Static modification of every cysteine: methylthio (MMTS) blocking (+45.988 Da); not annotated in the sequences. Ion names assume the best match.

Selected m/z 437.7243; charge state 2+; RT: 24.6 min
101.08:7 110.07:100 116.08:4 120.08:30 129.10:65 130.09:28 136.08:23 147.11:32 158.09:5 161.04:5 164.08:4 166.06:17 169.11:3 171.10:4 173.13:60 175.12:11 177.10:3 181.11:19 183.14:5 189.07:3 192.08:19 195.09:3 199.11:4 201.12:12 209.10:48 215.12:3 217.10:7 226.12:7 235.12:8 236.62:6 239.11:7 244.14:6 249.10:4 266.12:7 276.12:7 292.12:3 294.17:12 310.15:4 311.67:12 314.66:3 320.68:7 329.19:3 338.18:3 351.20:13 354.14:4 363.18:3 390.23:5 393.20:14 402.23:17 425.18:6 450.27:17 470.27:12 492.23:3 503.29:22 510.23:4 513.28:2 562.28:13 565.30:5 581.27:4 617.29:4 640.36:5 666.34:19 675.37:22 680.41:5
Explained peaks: 147.11: y1+ | 351.20: y3+ | 450.27: y4+ | 565.30: y5+ | 666.34: y6+ | 209.10: b2+ | 310.15: b3+ | 425.18: b4+ | 581.27: b6+ | 129.10: y1-H2O+ | 130.09: y1-NH3+ | 393.20: y7-H2O++ | 181.11: a2+ | 239.11: internal-HT | 354.14: internal-HTD | 110.07: imm(H) | 120.08: imm(F)
Putative peptide: AHTDVGFK, 99%
Chemical formula: C39H59N11O12
Cleavages seen: 6 of 7
Precursor neutral mass: 873.434 Da
Residues the ladder does not order: A1-H2

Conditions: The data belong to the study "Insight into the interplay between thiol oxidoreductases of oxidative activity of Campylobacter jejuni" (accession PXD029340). The specimen is from Campylobacter jejuni subsp. jejuni 81116. Sample details: strain: 81116; genome: CP000814; material: cells; extract: periplasmic proteins (osmotic shock, TCA precipitation); medium: BHI with 5% fetal bovine serum; time: 16-18 h; setting: microaerobic, 37 °C. Protease for the digest: trypsin. Instrument | Q Exactive.